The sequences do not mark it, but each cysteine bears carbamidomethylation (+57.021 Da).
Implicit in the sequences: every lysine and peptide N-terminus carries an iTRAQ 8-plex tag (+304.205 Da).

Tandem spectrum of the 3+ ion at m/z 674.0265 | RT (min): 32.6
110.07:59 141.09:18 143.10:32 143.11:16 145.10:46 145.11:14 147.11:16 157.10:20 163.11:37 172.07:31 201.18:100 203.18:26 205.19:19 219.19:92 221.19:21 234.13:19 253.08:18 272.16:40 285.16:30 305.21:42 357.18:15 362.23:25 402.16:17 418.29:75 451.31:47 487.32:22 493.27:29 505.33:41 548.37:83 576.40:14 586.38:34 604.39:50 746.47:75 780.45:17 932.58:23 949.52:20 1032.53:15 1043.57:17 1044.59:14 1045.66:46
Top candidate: GMPVDLDAHAEEK
Confidence: about even
Also possible: none
Assigned peaks: y1 451.31 | y4 780.45 | b1 362.23 | b2 493.27 | b7 1032.53 | immonium H 110.07 | intact tag 305.21

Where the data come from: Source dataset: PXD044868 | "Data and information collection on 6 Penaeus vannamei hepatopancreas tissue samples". Organism of origin: Penaeus vannamei. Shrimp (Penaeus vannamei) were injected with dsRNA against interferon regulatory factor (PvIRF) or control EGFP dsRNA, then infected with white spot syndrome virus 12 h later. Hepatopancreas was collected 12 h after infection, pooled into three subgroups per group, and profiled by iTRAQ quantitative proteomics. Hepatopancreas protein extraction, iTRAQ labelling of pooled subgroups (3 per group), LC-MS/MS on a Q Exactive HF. Recorded for this sample: material: hepatopancreas; treatment: white spot syndrome virus infection; time: 12 h post infection. enzyme=trypsin. Recorded on Q Exactive HF.